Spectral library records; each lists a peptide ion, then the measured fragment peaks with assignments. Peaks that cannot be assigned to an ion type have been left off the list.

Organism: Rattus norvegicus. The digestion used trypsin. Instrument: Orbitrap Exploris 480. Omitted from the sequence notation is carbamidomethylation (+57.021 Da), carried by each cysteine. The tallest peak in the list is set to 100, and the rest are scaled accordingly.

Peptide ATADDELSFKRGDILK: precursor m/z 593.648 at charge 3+
120.081  38 = F immonium
129.102  100 = y1-H2O
145.097  69 = a2
147.113  53 = y1
173.092  38 = b2
226.119  15 = b3-H2O
260.197  12 = y2
360.104  9 = int DDE
1063.626  26 = y9
1176.709  10 = y10
1305.752  13 = y11
1420.781  19 = y12
1535.808  36 = y13
1606.844  49 = y14
1707.891  10 = y15
Estimated probability: 99%

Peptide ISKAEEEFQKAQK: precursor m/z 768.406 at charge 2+
120.081  4 = F immonium
129.102  100 = y1-H2O
147.113  14 = y1
173.128  6 = a2
200.139  3 = int KA
201.123  7 = b2
216.134  33 = int SK
257.160  8 = y2-H2O
258.145  10 = y2-NH3
275.171  8 = y2
287.171  3 = int SKA
329.218  5 = b3
346.208  14 = y3
400.255  10 = b4
474.304  12 = y4
529.299  4 = b5
602.361  6 = y5
604.304  5 = y10²⁺
640.328  3 = b6-H2O
659.840  3 = y11-NH3²⁺
668.349  22 = y11²⁺
695.354  3 = b12²⁺
703.352  4 = y12-NH3²⁺
711.864  25 = y12²⁺
749.430  11 = y6
759.401  7 = precursor-H2O²⁺
787.383  3 = b7
878.473  11 = y7
1007.519  13 = y8
1136.557  22 = y9
1207.596  32 = y10
1243.625  5 = b11-H2O
1261.649  5 = b11
1335.689  5 = y11
1422.720  3 = y12
Estimated probability: 99%

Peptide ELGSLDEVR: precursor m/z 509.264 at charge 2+
175.119  99 = y1
215.139  78 = a2
225.123  28 = b2-H2O
274.187  25 = y2
316.151  27 = int SLD
369.177  11 = b4-H2O
403.230  24 = y3
518.256  58 = y4
631.341  40 = y5
718.372  15 = y6
775.395  100 = y7
Estimated probability: 99%

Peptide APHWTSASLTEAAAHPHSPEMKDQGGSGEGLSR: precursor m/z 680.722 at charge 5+
173.129  24 = int SL-CO
175.119  34 = y1
201.123  20 = int SL
203.103  25 = int TE-CO
231.098  26 = int TE
235.119  45 = int PH
306.158  13 = b3
324.146  18 = int HW
351.178  16 = int AAAH
432.257  23 = y4
618.325  16 = y6
705.352  15 = y7
751.351  22 = b7
762.373  24 = y8
819.394  60 = y9
838.383  54 = b8
947.453  39 = y10
951.468  19 = b9
1034.505  15 = b10-H2O
1062.481  47 = y11
1321.619  21 = y13
1547.714  35 = y15
1547.719  12 = y30²⁺
1634.738  34 = y16
1771.798  22 = y17
1868.857  100 = y18
1987.908  15 = y19-H2O
2147.987  35 = y21
2219.032  78 = y22
2348.072  47 = y23
2449.116  65 = y24
Estimated probability: 99%